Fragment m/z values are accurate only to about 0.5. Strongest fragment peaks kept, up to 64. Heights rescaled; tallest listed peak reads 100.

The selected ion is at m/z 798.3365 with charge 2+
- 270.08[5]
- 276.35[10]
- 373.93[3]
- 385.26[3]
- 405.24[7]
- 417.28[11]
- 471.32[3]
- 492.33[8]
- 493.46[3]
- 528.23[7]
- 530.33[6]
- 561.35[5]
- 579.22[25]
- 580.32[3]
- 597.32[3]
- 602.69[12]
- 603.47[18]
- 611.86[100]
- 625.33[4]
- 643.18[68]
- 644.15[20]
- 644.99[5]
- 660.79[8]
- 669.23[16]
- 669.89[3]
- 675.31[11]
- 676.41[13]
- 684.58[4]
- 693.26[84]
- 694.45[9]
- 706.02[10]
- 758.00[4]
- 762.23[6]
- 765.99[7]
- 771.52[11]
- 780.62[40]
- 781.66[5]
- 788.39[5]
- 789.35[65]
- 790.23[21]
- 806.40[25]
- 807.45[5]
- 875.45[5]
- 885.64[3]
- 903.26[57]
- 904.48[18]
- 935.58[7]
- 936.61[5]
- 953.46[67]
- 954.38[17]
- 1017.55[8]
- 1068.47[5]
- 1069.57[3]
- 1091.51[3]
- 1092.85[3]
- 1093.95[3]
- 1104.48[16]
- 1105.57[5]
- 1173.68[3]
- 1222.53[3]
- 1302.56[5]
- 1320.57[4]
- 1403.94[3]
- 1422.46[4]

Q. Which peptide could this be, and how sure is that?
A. [-17.0265]-QM[+15.9949]DPGDFINSSETR
Chance of being right: 99%

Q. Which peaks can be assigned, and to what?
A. {"276.35": "y2", "405.24": "y3", "492.33": "y4", "493.46": "y4 M+1", "528.23": "b5", "579.22": "y5", "580.32": "y5 M+1", "602.69": "y11-H2O++", "611.86": "y11++", "643.18": "b6", "644.15": "b6 M+1", "669.23": "y12++", "675.31": "y6-H2O", "693.26": "y6", "694.45": "y6 M+1", "762.23": "a7", "788.39": "y7-H2O", "789.35": "precursor-H2O++", "806.40": "y7", "807.45": "y7 M+1", "903.26": "b8", "935.58": "y8-H2O", "936.61": "y8-H2O M+1", "953.46": "y8", "954.38": "y8 M+1", "1068.47": "y9", "1069.57": "y9 M+1", "1104.48": "b10", "1105.57": "b10 M+1", "1222.53": "y11", "1302.56": "b12-H2O"}

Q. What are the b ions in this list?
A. b5, b6, b8 and b10.